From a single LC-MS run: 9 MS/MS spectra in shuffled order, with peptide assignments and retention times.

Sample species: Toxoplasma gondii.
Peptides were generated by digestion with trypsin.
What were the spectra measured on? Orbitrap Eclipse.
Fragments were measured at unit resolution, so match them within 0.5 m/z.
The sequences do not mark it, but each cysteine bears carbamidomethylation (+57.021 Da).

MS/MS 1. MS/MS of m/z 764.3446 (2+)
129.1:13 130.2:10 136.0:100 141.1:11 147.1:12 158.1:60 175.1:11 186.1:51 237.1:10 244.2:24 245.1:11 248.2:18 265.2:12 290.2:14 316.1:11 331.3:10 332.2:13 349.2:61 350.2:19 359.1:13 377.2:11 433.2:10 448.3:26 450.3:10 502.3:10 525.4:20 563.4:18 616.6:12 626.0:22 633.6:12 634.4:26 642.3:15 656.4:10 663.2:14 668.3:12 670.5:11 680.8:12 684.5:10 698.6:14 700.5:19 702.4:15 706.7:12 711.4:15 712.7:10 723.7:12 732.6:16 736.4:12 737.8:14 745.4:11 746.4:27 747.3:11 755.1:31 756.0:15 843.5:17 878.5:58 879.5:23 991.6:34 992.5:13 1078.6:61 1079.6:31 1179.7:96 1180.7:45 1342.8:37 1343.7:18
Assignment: NAYTSLDEADAETK - high
Marked peaks: y1-H2O 129.1; imm Y 136.0; y1 147.1; a2 158.1; b2 186.1; y2 248.2; b3-H2O 331.3; b3-NH3 332.2; b3 349.2; b3 isotope 350.2; y3 377.2; b4-NH3 433.2; y4 448.3; b4 450.3; y5 563.4; y6 634.4; precursor-H2O++ 755.1; y8 878.5; y8 isotope 879.5; y9 991.6; y9 isotope 992.5; y10 1078.6; y10 isotope 1079.6; y11 1179.7; y11 isotope 1180.7; y12 1342.8; y12 isotope 1343.7
Retention time: 35.7 min

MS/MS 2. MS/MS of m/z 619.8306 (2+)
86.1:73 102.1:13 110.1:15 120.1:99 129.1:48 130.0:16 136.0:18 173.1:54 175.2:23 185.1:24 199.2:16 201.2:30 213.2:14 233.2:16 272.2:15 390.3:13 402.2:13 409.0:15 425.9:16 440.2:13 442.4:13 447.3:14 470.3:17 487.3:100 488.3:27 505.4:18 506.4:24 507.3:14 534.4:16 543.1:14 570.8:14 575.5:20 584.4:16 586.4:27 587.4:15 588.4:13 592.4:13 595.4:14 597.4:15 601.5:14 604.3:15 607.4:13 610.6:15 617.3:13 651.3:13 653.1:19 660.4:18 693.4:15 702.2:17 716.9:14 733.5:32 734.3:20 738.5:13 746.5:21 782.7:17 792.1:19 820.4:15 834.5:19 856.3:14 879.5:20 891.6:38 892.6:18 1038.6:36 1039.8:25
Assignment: SIFGTFVPGSAR - high
Marked peaks: imm L/I 86.1; imm F 120.1; a2 173.1; y1 175.2; b2 201.2; y4 390.3; y5-NH3 470.3; y5 487.3; b5 506.4; y6 586.4; y7 733.5; y8 834.5; y9 891.6; y9 isotope 892.6; y10 1038.6; y10 isotope 1039.8
Retention time: 71.5 min

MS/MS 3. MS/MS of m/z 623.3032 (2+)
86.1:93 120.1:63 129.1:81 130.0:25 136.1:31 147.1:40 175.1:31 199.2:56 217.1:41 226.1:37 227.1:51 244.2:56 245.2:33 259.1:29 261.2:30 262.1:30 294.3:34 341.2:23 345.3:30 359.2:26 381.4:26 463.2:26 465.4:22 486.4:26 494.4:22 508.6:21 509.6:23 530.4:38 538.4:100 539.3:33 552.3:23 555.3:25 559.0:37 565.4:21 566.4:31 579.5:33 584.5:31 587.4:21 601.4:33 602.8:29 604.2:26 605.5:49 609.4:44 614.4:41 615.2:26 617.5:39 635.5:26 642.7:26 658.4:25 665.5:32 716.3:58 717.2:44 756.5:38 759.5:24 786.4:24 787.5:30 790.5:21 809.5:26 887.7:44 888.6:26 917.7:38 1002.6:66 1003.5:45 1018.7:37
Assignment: DKDMFAPFFK - high
Marked peaks: imm F 120.1; y1 147.1; b2-H2O 226.1; b2-NH3 227.1; b2 244.2; y2 294.3; b3-H2O 341.2; b3 359.2; y4 538.4; y4 isotope 539.3; y5 609.4; precursor-H2O++ 614.4; y6 756.5; y7 887.7; y7 isotope 888.6; y8 1002.6; y8 isotope 1003.5
Retention time: 74.5 min

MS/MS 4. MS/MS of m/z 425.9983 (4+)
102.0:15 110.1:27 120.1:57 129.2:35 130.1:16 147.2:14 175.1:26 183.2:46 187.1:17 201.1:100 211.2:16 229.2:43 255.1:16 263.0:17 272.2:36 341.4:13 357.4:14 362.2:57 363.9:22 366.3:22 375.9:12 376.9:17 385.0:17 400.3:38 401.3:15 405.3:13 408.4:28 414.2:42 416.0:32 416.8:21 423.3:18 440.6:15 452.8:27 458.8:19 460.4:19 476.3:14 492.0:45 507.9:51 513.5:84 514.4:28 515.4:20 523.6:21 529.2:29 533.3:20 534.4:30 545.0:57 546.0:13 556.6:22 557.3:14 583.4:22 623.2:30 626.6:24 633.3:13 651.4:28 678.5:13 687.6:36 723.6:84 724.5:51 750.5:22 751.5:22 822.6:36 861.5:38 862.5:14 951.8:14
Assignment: VEVEGVHEVPIIKPR - high
Marked peaks: imm H 110.1; y1 175.1; a2 201.1; b2-H2O 211.2; b2 229.2; y2 272.2; y9+++ 363.9; b7++ 375.9; y3 400.3; y11+++ 416.0; b8++ 440.6; y8++ 476.3; y13+++ 492.0; y4 513.5; y4 isotope 514.4; y9++ 545.0; y11++ 623.2; y5 626.6; b12++ 651.4; y12++ 687.6; y6 723.6; y6 isotope 724.5; b7 750.5; y7 822.6; y8 951.8
Retention time: 45.5 min

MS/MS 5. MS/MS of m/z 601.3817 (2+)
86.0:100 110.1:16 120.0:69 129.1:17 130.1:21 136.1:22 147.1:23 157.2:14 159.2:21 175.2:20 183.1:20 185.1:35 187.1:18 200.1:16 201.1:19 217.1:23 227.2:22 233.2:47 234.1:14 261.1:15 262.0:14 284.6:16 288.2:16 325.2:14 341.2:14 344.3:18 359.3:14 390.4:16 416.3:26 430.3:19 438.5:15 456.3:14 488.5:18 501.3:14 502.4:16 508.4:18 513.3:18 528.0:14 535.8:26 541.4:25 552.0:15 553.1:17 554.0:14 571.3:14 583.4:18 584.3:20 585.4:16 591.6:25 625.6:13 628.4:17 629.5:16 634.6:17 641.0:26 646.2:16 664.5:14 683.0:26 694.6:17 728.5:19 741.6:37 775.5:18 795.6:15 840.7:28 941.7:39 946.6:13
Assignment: LFTVLSPALLK - high
Marked peaks: imm F 120.0; y1-H2O 129.1; y1-NH3 130.1; y1 147.1; a2 233.2; b2 261.1; b3-H2O 344.3; y5 541.4; y6 628.4; y7 741.6; y8 840.7; y9 941.7
Retention time: 85.8 min

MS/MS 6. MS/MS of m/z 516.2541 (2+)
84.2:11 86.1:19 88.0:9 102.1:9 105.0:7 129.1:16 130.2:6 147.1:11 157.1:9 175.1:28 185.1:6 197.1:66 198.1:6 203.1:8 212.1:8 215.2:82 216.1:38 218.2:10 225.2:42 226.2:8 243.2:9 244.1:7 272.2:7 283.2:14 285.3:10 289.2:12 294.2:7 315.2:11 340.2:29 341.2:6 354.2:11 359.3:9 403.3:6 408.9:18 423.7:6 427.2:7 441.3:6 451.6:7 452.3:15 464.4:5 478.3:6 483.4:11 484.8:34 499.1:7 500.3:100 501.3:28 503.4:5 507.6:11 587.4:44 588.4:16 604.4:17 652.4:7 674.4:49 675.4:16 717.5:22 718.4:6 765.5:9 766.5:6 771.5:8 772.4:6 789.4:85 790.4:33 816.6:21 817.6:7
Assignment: ELDSSPNAAK - high
Marked peaks: imm L/I 86.1; a1 102.1; y1-H2O 129.1; y1 147.1; a2 215.2; y2 218.2; b2-H2O 225.2; b2 243.2; y3-NH3 272.2; y3 289.2; y6++ 294.2; b3-H2O 340.2; y4 403.3; b4-H2O 427.2; y5 500.3; y5 isotope 501.3; precursor-H2O++ 507.6; y6 587.4; y6 isotope 588.4; y7 674.4; y7 isotope 675.4; y8-H2O 771.5; y8 789.4; y8 isotope 790.4
Retention time: 13.0 min

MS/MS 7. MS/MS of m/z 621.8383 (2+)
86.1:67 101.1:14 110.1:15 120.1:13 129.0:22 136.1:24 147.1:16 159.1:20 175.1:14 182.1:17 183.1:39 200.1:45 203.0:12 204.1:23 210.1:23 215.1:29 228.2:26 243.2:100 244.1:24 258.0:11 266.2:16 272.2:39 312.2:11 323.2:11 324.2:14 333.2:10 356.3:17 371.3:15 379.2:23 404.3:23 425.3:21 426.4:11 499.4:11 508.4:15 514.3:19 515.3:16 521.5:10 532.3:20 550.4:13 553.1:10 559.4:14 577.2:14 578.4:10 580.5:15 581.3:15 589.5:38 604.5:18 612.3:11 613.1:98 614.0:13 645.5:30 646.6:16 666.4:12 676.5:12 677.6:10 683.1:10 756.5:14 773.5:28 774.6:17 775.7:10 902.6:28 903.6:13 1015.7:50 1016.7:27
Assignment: QVLEQLQAEGK - high
Marked peaks: imm L/I 86.1; a1 101.1; y1 147.1; a2 200.1; y2 204.1; b2-H2O 210.1; b2 228.2; b3-H2O 323.2; b3-NH3 324.2; y3 333.2; y4 404.3; y9++ 508.4; y5-H2O 514.3; y5 532.3; b5-H2O 580.5; precursor-H2O++ 613.1; y6 645.5; y6 isotope 646.6; y7-NH3 756.5; y7 773.5; y7 isotope 774.6; y8 902.6; y8 isotope 903.6; y9 1015.7; y9 isotope 1016.7
Retention time: 36.4 min

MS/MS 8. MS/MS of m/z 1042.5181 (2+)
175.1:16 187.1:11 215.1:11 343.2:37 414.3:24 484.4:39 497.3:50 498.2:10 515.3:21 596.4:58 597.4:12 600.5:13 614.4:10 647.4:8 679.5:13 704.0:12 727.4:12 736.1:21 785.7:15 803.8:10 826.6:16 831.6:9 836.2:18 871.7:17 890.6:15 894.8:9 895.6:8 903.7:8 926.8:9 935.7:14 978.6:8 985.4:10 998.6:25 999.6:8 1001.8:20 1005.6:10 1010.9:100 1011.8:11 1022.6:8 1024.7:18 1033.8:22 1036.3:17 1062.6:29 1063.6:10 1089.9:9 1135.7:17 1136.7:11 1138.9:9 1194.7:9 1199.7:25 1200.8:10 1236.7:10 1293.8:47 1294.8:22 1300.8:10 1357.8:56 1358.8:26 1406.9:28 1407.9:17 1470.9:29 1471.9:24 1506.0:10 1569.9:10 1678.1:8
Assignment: DVQATVIGTHGDCM(ox)VPLVR - high
Marked peaks: y1 175.1; a2 187.1; b2 215.1; b3 343.2; b4 414.3; y4 484.4; b5-H2O 497.3; b5-H2O isotope 498.2; b5 515.3; b6-H2O 596.4; y10++ 600.5; b6 614.4; y12++ 679.5; b7 727.4; y13++ 736.1; y14++ 785.7; y15++ 836.2; y16++ 871.7; y7 890.6; y17++ 935.7; y18++ 985.4; y8 1005.6; b10 1022.6; precursor-H2O++ 1033.8; y9 1062.6; y9 isotope 1063.6; b12 1194.7; y10 1199.7; y10 isotope 1200.8; y11 1300.8; y12 1357.8; y12 isotope 1358.8; y13 1470.9; y13 isotope 1471.9; y14 1569.9
Retention time: 61.3 min

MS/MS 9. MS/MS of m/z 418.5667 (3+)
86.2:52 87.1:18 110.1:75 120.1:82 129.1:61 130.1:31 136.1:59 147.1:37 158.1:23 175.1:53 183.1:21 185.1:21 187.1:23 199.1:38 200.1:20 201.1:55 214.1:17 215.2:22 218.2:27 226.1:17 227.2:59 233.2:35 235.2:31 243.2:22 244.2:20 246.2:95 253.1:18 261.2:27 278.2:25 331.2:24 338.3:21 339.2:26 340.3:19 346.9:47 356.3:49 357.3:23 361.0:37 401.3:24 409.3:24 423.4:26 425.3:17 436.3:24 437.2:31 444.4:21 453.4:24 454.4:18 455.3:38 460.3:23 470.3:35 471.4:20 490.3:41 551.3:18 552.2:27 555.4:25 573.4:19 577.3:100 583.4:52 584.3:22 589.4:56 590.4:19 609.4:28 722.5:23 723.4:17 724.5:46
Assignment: QNIVPIVEDAR - high
Marked peaks: imm L/I 86.2; y1 175.1; a2 215.2; b2-NH3 226.1; b2 243.2; y2 246.2; b3-H2O 338.3; b3-NH3 339.2; b3 356.3; b4 455.3; y4 490.3; y5 589.4; y5 isotope 590.4
Retention time: 53.3 min